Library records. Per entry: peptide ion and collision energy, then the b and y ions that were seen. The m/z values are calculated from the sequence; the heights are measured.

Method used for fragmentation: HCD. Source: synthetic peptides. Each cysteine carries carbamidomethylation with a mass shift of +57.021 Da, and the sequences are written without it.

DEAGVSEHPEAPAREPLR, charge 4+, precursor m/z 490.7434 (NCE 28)
[744.881,25] <y(13)++>
[701.365,6] <y(12)++>
[636.844,18] <y(11)++>
[615.646,1] <y(17)+++>
[572.632,100] <y(16)+++>
[568.315,55] <y(10)++>
[548.953,56] <y(15)+++>
[529.946,13] <y(14)+++>
[519.788,2] <y(9)++>
[496.923,30] <y(13)+++>
[467.913,2] <y(12)+++>
[455.267,8] <y(8)++>
[424.898,8] <y(11)+++>
[385.256,2] <y(3)>
[379.212,3] <y(10)+++>
[373.135,2] <b(4)>
[316.114,4] <b(3)>
[245.077,36] <b(2)>
[175.119,3] <y(1)>

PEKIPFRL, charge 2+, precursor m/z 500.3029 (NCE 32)
[902.546,24] <y(7)>
[773.503,42] <y(6)>
[645.408,26] <y(5)>
[532.324,100] <y(4)>
[468.282,16] <b(4)>
[355.198,16] <b(3)>
[227.103,29] <b(2)>
[132.102,6] <y(1)>

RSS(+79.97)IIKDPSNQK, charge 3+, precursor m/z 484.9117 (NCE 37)
[880.429,3] <b(7)>
[816.421,11] <y(7)>
[688.326,23] <y(6)>
[637.307,11] <b(5)>
[605.297,2] <y(10)++>
[573.299,100] <y(5)>
[524.223,2] <b(4)>
[476.246,23] <y(4)>
[440.718,7] <b(7)++>
[411.139,3] <b(3)>
[408.714,4] <y(7)++>
[389.214,11] <y(3)>
[287.153,16] <y(5)++>
[275.171,6] <y(2)>
[244.140,14] <b(2)>
[195.111,2] <y(3)++>
[147.113,14] <y(1)>

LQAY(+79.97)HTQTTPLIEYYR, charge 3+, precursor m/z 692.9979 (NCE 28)
[1155.604,8] <y(9)>
[1124.477,7] <b(9)>
[1054.557,7] <y(8)>
[1023.430,6] <b(8)>
[953.509,100] <y(7)>
[922.382,3] <b(7)>
[918.422,22] <y(14)++>
[882.903,3] <y(13)++>
[856.456,14] <y(6)>
[794.323,2] <b(6)>
[761.388,2] <y(12)++>
[743.372,41] <y(5)>
[630.288,31] <y(4)>
[527.782,3] <y(8)++>
[512.218,2] <b(8)++>
[501.246,11] <y(3)>
[477.258,37] <y(7)++>
[461.695,4] <b(7)++>
[338.182,2] <y(2)>
[313.187,2] <b(3)>
[242.150,24] <b(2)>
[175.119,6] <y(1)>

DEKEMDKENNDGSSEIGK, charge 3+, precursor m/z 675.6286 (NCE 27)
[1149.502,14] <y(11)>
[1020.459,19] <y(10)>
[1005.419,7] <b(8)>
[911.376,14] <b(16)++>
[906.416,16] <y(9)>
[890.905,38] <y(16)++>
[876.377,10] <b(7)>
[854.834,24] <b(15)++>
[826.857,100] <y(15)++>
[792.373,33] <y(8)>
[762.336,63] <y(14)++>
[748.282,20] <b(6)>
[696.815,22] <y(13)++>
[677.346,59] <y(7)>
[674.770,37] <b(11)++>
[639.302,20] <y(12)++>
[633.255,14] <b(5)>
[620.325,12] <y(6)>
[617.256,12] <b(10)++>
[560.235,13] <b(9)++>
[533.293,12] <y(5)>
[503.213,12] <b(8)++>
[502.214,21] <b(4)>
[373.172,8] <b(3)>
[317.218,29] <y(3)>
[245.077,15] <b(2)>
[204.134,49] <y(2)>
[147.113,21] <y(1)>

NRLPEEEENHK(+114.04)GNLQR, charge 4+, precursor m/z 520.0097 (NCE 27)
[997.458,1] <b(8)>
[966.523,1] <y(7)>
[868.416,5] <b(7)>
[847.398,3] <y(13)++>
[831.385,1] <b(13)++>
[829.464,4] <y(6)>
[798.872,14] <y(12)++>
[739.373,21] <b(6)>
[734.350,59] <y(11)++>
[669.829,56] <y(10)++>
[654.996,18] <y(15)+++>
[624.784,3] <b(10)++>
[610.331,49] <b(5)>
[605.308,39] <y(9)++>
[602.962,2] <y(14)+++>
[592.287,1] <b(14)+++>
[587.326,21] <y(5)>
[565.268,20] <y(13)+++>
[554.592,2] <b(13)+++>
[540.786,24] <y(8)++>
[530.305,6] <y(4)>
[499.233,2] <b(8)++>
[497.571,2] <b(11)+++>
[489.903,5] <y(11)+++>
[483.765,11] <y(7)++>
[481.288,1] <b(4)>
[446.888,5] <y(10)+++>
[434.712,5] <b(7)++>
[416.262,9] <y(3)>
[415.236,7] <y(6)++>
[403.874,2] <y(9)+++>
[384.235,100] <b(3)>
[370.190,8] <b(6)++>
[305.669,14] <b(5)++>
[303.178,9] <y(2)>
[271.151,22] <b(2)>
[241.148,7] <b(4)++>
[208.634,1] <y(3)++>
[192.621,2] <b(3)++>
[175.119,5] <y(1)>

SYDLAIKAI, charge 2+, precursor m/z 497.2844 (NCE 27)
[906.529,2] <y(8)>
[862.467,13] <b(8)>
[791.430,1] <b(7)>
[743.466,99] <y(7)>
[663.335,6] <b(6)>
[628.439,37] <y(6)>
[550.251,18] <b(5)>
[515.355,54] <y(5)>
[479.214,9] <b(4)>
[453.768,2] <y(8)++>
[444.318,34] <y(4)>
[431.737,1] <b(8)++>
[366.130,100] <b(3)>
[331.234,67] <y(3)>
[251.103,58] <b(2)>
[203.139,13] <y(2)>
[132.102,15] <y(1)>

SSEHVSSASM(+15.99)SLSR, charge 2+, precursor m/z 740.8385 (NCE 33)
[1306.606,2] <y(12)>
[1177.563,5] <y(11)>
[1040.504,39] <y(10)>
[941.436,100] <y(9)>
[872.374,1] <b(9)>
[854.404,21] <y(8)>
[785.342,3] <b(8)>
[767.372,12] <y(7)>
[714.305,4] <b(7)>
[697.322,5] <y(13)++>
[696.334,10] <y(6)>
[653.806,5] <y(12)++>
[627.273,14] <b(6)>
[610.267,3] <b(12)++>
[589.285,37] <y(11)++>
[540.241,58] <b(5)>
[462.267,4] <y(4)>
[441.173,86] <b(4)>
[375.235,3] <y(3)>
[262.151,4] <y(2)>
[175.119,8] <y(1)>
[175.071,2] <b(2)>

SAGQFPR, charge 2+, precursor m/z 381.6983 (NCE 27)
[675.357,6] <y(6)>
[604.320,100] <y(5)>
[547.299,13] <y(4)>
[419.240,35] <y(3)>
[344.156,1] <b(4)>
[272.172,18] <y(2)>
[216.098,4] <b(3)>
[175.119,12] <y(1)>
[159.076,33] <b(2)>

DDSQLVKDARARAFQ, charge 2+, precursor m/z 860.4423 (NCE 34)
[1274.733,2] <y(11)>
[1161.649,3] <y(10)>
[1128.564,2] <b(10)>
[1062.580,5] <y(9)>
[934.485,6] <y(8)>
[901.426,18] <b(8)>
[819.458,40] <y(7)>
[802.929,47] <y(14)++>
[787.408,12] <b(14)++>
[786.399,3] <b(7)>
[748.421,1] <y(6)>
[745.415,100] <y(13)++>
[713.873,4] <b(13)++>
[701.899,3] <y(12)++>
[678.355,8] <b(12)++>
[658.304,3] <b(6)>
[637.870,6] <y(11)++>
[592.320,8] <y(5)>
[581.328,5] <y(10)++>
[559.236,18] <b(5)>
[531.794,5] <y(9)++>
[521.283,4] <y(4)>
[467.746,3] <y(8)++>
[446.152,21] <b(4)>
[410.233,16] <y(7)++>
[318.093,6] <b(3)>
[294.145,3] <y(2)>
[231.061,12] <b(2)>
[147.076,7] <y(1)>

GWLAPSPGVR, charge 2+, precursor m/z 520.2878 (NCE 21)
[796.468,20] <y(8)>
[683.383,38] <y(7)>
[612.346,100] <y(6)>
[515.294,1] <y(5)>
[428.229,34] <b(4)>
[398.737,3] <y(8)++>
[357.192,53] <b(3)>
[342.195,2] <y(7)++>
[306.677,9] <y(6)++>
[244.108,39] <b(2)>